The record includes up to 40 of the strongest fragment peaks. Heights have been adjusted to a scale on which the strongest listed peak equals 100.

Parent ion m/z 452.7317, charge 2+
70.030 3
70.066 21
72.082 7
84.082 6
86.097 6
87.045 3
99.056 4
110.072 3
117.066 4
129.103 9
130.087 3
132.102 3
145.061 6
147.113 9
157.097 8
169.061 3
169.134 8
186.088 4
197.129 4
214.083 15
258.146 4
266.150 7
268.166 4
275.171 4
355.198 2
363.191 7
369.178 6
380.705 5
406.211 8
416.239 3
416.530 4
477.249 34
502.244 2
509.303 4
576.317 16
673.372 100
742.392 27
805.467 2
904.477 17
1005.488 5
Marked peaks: 147.113 y1, 275.171 y2, 406.211 y3, 477.249 y4, 576.317 y5, 673.372 y6, 380.705 y7^2+, 145.061 b2, 129.103 y1-H2O, 130.087 y1-NH3, 258.146 y2-NH3, 742.392 y7-H2O, 214.083 b3-H2O, 117.066 a2, 169.134 int PV-CO, 197.129 int PV, 268.166 int PVA, 355.198 int SPVA, 70.066 imm. P, 72.082 imm. V, 84.082 imm. K-NH3
Peptide: GSSPVAMQK [confident, 99%]
PTMs: none | Monoisotopic mass: 903.4484 Da | Matched intensity: 76% | Bond coverage: 7 of 8 | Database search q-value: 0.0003 | From protein: Vinculin (VCL, P18206) | Measured neutral mass: 903.449 Da | Stretches of unproven order: G1-S2

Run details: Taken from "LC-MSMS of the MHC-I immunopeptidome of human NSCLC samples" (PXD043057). This one is from Homo sapiens. The peptides were analyzed without enzymatic digestion. These spectra were measured on orbitrap.